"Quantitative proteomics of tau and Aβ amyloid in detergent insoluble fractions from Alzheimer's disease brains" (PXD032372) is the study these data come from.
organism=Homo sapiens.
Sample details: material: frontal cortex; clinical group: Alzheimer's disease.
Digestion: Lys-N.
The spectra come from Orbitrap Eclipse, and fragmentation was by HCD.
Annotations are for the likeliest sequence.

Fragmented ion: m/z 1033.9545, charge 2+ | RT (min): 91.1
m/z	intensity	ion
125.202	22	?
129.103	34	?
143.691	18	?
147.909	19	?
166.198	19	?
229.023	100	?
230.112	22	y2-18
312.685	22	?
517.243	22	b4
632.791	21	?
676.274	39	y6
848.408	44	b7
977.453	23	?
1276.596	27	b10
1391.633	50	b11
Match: KIC[Carbamidomethyl]DPYAWLEDPDSEQT
Est. probability: 0.90
Alternatives: none close
Modifications: carbamidomethylation on C3
Molecular formula: C90H131N21O33S
Calculated mass: 2065.8939 Da
Matched intensity: 42%
Bonds covered: 4 of 16
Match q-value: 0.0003
Protein's organism: Homo sapiens